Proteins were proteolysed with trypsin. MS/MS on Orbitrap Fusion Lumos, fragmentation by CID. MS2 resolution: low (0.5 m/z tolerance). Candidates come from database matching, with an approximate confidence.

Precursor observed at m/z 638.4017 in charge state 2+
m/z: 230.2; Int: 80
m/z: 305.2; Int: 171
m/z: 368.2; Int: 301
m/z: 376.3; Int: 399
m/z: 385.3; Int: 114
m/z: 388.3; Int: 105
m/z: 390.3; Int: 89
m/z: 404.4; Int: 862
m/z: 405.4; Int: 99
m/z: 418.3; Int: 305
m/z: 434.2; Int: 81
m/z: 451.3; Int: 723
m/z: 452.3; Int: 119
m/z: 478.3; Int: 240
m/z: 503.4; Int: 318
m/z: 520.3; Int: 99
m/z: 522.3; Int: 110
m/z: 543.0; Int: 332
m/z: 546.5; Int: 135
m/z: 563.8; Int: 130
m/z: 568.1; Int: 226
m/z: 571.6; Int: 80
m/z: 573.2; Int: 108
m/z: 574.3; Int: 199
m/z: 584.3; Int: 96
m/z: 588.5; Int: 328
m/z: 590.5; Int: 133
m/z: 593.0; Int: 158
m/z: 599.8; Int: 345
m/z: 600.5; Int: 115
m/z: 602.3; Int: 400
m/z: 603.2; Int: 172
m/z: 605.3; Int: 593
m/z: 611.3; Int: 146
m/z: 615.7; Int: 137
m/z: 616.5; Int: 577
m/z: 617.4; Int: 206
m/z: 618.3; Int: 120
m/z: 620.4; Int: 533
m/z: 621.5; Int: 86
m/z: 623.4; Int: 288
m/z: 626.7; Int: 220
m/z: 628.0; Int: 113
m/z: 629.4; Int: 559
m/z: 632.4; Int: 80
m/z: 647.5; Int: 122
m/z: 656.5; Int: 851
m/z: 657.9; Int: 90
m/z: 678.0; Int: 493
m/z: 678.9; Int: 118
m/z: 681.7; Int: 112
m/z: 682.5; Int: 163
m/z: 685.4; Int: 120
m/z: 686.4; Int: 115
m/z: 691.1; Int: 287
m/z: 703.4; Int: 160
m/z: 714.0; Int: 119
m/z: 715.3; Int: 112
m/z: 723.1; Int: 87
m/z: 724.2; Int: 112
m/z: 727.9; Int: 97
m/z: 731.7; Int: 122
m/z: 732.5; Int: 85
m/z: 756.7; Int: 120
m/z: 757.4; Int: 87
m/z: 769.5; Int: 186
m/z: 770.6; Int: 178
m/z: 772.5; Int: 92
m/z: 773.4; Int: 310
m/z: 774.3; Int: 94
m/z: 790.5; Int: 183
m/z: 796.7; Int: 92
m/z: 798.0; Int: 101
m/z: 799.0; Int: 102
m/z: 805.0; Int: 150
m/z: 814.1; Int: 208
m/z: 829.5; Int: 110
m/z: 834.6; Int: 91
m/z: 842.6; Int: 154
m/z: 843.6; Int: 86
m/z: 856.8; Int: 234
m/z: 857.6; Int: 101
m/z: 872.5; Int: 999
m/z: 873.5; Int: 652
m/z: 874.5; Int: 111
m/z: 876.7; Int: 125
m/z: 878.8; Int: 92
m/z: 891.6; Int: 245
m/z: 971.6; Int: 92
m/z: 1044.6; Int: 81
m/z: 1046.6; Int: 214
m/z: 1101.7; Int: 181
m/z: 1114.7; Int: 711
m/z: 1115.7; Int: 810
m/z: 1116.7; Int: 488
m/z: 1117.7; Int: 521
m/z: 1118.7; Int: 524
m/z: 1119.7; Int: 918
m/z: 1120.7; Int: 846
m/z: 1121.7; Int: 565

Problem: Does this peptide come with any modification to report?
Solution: Yes, it carries a TMTpro tag on the N-terminus.

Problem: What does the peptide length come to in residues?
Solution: Residue count: 9.

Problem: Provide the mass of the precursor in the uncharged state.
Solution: Neutral mass = 2 × (m/z − 1.00728) = 1274.789 Da.

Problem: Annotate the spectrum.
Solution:
- 385.3: y3 +PIR
- 573.2: y5 +ST
- 773.4: y7 +SL
- 872.5: y8 +V
- 404.4: b1 +[TMTpro]-V
- 503.4: b2 +V
- 590.5: b3 +S
- 703.4: b4 +L
- 790.5: b5 +S
- 891.6: b6 +T
- 1101.7: b8 +PI
- 685.4: b4-H2O
- 772.5: b5-H2O
- 376.3: a1
- 629.4: precursor-H2O++
- 405.4: b1 iso1
- 774.3: y7 iso1
- 873.5: y8 iso1

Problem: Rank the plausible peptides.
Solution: [TMTpro]-VVSLSTPIR (near certain, 99%)

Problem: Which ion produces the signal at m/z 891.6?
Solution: The peak at m/z 891.6 is the ion b6, which here means the first 6 residues (VVSLST), charge 1+.

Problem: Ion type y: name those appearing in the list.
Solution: y3, y5, y7 and y8.

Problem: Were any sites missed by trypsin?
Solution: It has none.

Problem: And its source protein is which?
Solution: RCG19966 (Tspyl4, F7EPM0), residues 316 to 324.